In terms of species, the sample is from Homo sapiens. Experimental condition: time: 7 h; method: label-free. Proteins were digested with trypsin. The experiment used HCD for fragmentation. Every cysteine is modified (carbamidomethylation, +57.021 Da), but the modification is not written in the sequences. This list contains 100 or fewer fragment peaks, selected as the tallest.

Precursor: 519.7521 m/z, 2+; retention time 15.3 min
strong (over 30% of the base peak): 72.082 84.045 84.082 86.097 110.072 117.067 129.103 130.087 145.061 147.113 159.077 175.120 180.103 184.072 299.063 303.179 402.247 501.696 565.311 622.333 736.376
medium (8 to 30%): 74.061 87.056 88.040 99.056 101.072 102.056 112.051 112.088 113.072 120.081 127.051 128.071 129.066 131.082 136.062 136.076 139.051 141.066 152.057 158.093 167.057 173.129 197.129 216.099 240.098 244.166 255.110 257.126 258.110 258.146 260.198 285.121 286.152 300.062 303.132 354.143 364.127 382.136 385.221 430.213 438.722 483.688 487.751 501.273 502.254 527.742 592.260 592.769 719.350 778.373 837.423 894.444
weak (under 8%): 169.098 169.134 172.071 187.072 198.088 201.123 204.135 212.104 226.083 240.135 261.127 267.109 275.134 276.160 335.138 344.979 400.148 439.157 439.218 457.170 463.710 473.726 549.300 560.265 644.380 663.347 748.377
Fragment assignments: y1 at 175.120 | y2 at 303.179 | y3 at 402.247 | y4 at 565.311 | y5 at 622.333 | y6 at 736.376 | y7 at 837.423 | y8 at 894.444 | b2 at 145.061 | b4 at 303.132 | y1-NH3 at 158.093 | y2-NH3 at 286.152 | y3-NH3 at 385.221 | y6-NH3 at 719.350 | y8-H2O 2+ at 438.722 | y8-NH3 2+ at 439.218 | b2-H2O at 127.051 | b3-H2O at 184.072 | b4-H2O at 285.121 | b5-NH3 at 400.148 | b6-NH3 at 457.170 | a2 at 117.067 | a4 at 275.134 | internal NGY at 335.138 | immonium V at 72.082 | immonium T at 74.061 | immonium Q-NH3 at 84.045 | immonium N at 87.056 | immonium Q at 101.072 | immonium R-NH3 at 112.088 | immonium Y at 136.076
Best match: GSGTNGYVQR
Match probability: 0.99
Elemental formula: C42H67N15O16; Mass error: +0.6 ppm; Matched intensity: 42%; Bonds covered: 8 of 9; Source protein: Serine/arginine repetitive matrix protein 2 (SRRM2, Q9UQ35); Precursor neutral mass: 1037.490 Da; Order taken from the database: G1-S2